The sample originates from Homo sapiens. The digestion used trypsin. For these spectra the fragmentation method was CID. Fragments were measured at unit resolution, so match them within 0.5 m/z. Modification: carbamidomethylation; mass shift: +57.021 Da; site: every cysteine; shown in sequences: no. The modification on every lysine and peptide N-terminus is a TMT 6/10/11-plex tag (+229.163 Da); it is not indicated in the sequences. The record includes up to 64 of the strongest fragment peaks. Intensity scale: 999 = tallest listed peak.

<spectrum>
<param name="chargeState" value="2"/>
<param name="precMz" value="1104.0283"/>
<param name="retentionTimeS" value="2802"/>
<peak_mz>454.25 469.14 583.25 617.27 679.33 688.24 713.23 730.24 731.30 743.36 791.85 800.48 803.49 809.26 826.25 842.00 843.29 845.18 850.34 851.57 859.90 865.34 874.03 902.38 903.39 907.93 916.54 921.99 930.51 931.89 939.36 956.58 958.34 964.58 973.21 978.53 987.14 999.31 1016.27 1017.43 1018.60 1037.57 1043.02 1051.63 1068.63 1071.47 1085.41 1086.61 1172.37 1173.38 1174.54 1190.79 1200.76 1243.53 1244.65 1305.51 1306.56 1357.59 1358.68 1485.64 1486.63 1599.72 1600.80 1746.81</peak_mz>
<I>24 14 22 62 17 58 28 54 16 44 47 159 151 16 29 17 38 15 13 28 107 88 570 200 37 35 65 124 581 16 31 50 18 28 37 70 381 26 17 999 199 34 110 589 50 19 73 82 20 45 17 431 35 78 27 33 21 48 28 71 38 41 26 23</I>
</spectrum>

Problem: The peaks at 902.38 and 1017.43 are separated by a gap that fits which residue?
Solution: The gap is 115.05, which matches aspartate (D), residue mass 115.03.

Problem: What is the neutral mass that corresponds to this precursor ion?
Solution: Neutral mass: 2206.042 Da; formula: (m/z − 1.00728) × 2.

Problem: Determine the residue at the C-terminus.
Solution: S, serine.

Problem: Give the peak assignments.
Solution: 850.34 y7; 1305.51 y11; 454.25 b2; 617.27 b3; 688.24 b4; 803.49 b5; 902.38 b6; 1017.43 b7; 1243.53 b9; 1357.59 b10; 1485.64 b11; 1599.72 b12; 800.48 b12^2+; 1746.81 b13; 874.03 b13^2+; 930.51 b14^2+; 987.14 b15^2+; 1051.63 b16^2+; 999.31 b7-H2O; 865.34 b13-NH3^2+ or b13-H2O^2+; 903.39 b6 isotope; 1018.60 b7 isotope; 1244.65 b9 isotope; 1306.56 y11 isotope; 1358.68 b10 isotope; 1486.63 b11 isotope; 1600.80 b12 isotope

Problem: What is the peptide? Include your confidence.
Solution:
- SHYADVDPENQNFLLES | 0.99

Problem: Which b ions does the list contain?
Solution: b2, b3, b4, b5, b6, b7, b9, b10, b11, b12, b13, b14, b15 and b16.